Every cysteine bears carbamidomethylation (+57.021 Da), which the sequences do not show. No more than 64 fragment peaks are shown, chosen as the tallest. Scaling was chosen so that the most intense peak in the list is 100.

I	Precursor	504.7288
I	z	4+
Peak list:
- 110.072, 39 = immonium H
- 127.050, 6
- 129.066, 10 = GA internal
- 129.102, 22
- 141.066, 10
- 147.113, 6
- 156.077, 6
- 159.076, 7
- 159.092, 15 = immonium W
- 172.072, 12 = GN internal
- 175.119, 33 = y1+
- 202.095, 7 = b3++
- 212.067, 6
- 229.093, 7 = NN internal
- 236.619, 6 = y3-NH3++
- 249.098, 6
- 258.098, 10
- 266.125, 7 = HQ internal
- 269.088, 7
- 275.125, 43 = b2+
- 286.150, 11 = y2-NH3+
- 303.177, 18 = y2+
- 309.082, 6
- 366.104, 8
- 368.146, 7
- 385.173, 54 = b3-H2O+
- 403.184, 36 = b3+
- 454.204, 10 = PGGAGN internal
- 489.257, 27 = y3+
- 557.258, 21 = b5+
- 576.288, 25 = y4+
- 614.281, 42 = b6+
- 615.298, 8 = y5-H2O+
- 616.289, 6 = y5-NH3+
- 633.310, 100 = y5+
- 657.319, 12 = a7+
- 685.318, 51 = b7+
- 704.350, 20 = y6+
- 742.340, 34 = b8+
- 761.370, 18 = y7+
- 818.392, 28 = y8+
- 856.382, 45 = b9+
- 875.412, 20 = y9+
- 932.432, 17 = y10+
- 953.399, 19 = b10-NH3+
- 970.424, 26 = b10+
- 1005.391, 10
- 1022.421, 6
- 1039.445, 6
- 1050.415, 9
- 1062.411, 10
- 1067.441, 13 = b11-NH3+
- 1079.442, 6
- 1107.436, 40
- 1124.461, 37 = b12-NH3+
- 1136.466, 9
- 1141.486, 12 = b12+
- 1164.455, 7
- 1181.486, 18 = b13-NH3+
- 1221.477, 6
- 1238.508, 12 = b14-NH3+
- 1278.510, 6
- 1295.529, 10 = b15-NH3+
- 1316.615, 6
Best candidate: HHQPGGAGNNNGGGGAGSWQR
Probability: 99%
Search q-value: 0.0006
Protein's organism: Spodoptera frugiperda
Observed mass: 2014.886 Da

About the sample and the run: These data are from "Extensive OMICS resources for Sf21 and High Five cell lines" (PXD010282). Species in the dataset: Spodoptera frugiperda and Trichoplusia ni. Sample conditions: strain: Sf21; material: cells; extract: tryptic peptides, high pH reversed-phase prefractionated; method: MaxQuant Andromeda peak list, HCD FTMS. The protein sample was treated with trypsin for digestion. Multiply charged fragments may be listed at their singly charged m/z, since the data were charge-deconvoluted.